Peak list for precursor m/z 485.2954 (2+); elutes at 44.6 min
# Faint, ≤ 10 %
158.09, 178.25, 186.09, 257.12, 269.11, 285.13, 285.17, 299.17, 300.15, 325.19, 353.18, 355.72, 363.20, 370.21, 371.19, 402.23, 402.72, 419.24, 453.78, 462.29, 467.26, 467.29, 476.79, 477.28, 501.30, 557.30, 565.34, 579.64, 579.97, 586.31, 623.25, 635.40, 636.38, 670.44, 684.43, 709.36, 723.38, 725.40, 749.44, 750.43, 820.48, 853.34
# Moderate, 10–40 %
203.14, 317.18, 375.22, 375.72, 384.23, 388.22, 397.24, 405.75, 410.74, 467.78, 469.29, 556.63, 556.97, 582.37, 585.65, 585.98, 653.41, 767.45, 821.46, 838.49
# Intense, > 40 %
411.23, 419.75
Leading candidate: QRALLANAL
Estimated confidence: near certain
Modifications: none
Formula: C42H76N14O12
Theoretical neutral mass: 968.5767 Da
Precursor error: -0.5 ppm
Cleavages seen: 6 of 8
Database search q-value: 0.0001
Protein's organism: Homo sapiens
Observed mass: 968.576 Da
Labelled peaks:
419.75 → b8^2+
411.23 → b8-NH3^2+
582.37 → b5
653.41 → b6
410.74 → b8-H2O^2+
767.45 → b7
384.23 → b7^2+
375.72 → b7-NH3^2+
469.29 → b4
375.22 → b7-H2O^2+
388.22 → y4
838.49 → b8
317.18 → y3
821.46 → b8-NH3
203.14 → y2
750.43 → b7-NH3
565.34 → b5-NH3
501.30 → y5
636.38 → b6-NH3
371.19 → y4-NH3
370.21 → y4-H2O
186.09 → AN internal
300.15 → y3-NH3
257.12 → ANA internal
158.09 → AN-CO internal
635.40 → b6-H2O
820.48 → b8-H2O
285.17 → b2
299.17 → y3-H2O
749.44 → b7-H2O

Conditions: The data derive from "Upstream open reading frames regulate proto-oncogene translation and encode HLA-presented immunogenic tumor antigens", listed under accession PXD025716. This one is from Homo sapiens. No digest: the peptides were measured without adding a protease. The fragments were produced by CID.